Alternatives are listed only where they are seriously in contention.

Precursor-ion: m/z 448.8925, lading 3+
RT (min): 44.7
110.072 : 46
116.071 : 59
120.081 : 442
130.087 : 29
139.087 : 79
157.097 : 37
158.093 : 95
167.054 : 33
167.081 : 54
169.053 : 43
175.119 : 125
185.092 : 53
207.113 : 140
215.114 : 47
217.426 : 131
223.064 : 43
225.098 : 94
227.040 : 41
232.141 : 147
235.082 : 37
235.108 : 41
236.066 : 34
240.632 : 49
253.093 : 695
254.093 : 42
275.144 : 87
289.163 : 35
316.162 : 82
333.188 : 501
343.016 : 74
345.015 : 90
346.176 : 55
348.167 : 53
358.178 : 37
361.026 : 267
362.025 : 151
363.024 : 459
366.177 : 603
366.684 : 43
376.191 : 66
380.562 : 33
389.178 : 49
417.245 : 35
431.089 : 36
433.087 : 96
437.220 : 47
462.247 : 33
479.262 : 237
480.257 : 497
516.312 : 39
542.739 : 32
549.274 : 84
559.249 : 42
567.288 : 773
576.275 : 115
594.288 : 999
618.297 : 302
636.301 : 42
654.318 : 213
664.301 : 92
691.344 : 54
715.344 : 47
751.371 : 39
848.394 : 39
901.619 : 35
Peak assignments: b5+ 594.288, y5+ 567.288, b2+ 253.093, b3+ 366.177, y3+ 333.188, y4+ 480.257, immonium F 120.081, b4+ 479.262, y6+ 654.318, y2+ 232.141, int SF-CO 207.113, y1+ 175.119, b5-H2O+ 576.275, y1-NH3+ 158.093, a2+ 225.098, y5-H2O++ 275.144, y5-H2O+ 549.274, y3-NH3+ 316.162, y7++ 376.191, b6++ 346.176, b6+ 691.344, int PS-H2O 167.081, b3-H2O+ 348.167, int PS 185.092, y4++ 240.632, y2-NH3+ 215.114, immonium H 110.072, int SF 235.108, y8-H2O+ 848.394, y7+ 751.371, int PS-CO 157.097, b2-H2O+ 235.082, y4-H2O+ 462.247
Candidate: DHLLDPSSFTGR
Confidence in the match: 0.99
Alternative assignments: none
Mods: none; Formula: C58H89N17O20; Precursor error: +6.5 ppm; Share of listed intensity explained: 72%; Protein: Adenylosuccinate lyase (ADSL, P30566); Organism: Homo sapiens; Specificity: one end was not made by the enzyme; Residues whose order the peaks leave open: D1-H2

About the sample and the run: Source organism: Homo sapiens. The digesting enzyme was trypsin. Mass spectrometer Q Exactive, fragmentation HCD.